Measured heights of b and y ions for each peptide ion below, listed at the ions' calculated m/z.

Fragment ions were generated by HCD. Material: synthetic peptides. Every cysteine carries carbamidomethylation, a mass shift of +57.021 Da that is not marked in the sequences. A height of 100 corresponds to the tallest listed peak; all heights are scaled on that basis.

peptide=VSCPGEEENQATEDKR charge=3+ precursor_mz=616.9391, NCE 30
mz=175.119 int=4 y1
mz=187.108 int=6 b2
mz=303.214 int=14 y2
mz=347.138 int=3 b3
mz=360.188 int=1 y6++
mz=418.241 int=2 y3
mz=481.239 int=1 y8++
mz=545.760 int=1 y9++
mz=547.283 int=1 y4
mz=610.281 int=2 y10++
mz=648.331 int=6 y5
mz=674.802 int=3 y11++
mz=703.313 int=10 y12++
mz=719.368 int=7 y6
mz=751.840 int=100 y13++
mz=831.855 int=13 y14++
mz=847.427 int=2 y7
mz=875.371 int=10 y15++
mz=961.470 int=3 y8
mz=1090.512 int=2 y9
mz=1201.479 int=2 b11
mz=1219.555 int=1 y10

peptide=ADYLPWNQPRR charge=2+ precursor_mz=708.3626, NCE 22
mz=175.119 int=5 y1
mz=350.135 int=7 b3
mz=428.273 int=1 y3
mz=463.219 int=2 b4
mz=477.257 int=7 y7++
mz=533.799 int=1 y8++
mz=615.331 int=100 y9++
mz=672.844 int=1 y10++
mz=953.506 int=3 y7
mz=1241.606 int=3 b10

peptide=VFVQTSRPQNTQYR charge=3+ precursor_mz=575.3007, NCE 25
mz=175.119 int=1 y1
mz=247.144 int=31 b2
mz=338.182 int=3 y2
mz=346.213 int=4 b3
mz=409.730 int=1 b7++
mz=453.725 int=1 y7++
mz=466.241 int=1 y3
mz=474.271 int=1 b4
mz=531.776 int=2 y8++
mz=567.289 int=2 y4
mz=625.815 int=38 y10++
mz=681.331 int=8 y5
mz=689.845 int=73 y11++
mz=739.379 int=100 y12++
mz=809.390 int=1 y6
mz=812.913 int=17 y13++
mz=906.443 int=2 y7

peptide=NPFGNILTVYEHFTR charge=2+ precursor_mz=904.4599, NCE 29
mz=175.119 int=7 y1
mz=212.103 int=19 b2
mz=276.167 int=7 y2
mz=359.171 int=28 b3
mz=416.193 int=19 b4
mz=423.235 int=10 y3
mz=530.236 int=21 b5
mz=560.294 int=30 y4
mz=643.320 int=28 b6
mz=689.337 int=17 y5
mz=696.867 int=2 y11++
mz=725.378 int=8 y12++
mz=756.404 int=8 b7
mz=798.912 int=10 y13++
mz=847.438 int=30 y14++
mz=852.400 int=56 y6
mz=951.468 int=37 y7
mz=1052.516 int=81 y8
mz=1165.600 int=100 y9
mz=1248.626 int=2 b11
mz=1278.684 int=21 y10
mz=1392.727 int=17 y11
mz=1449.749 int=48 y12
mz=1596.817 int=7 y13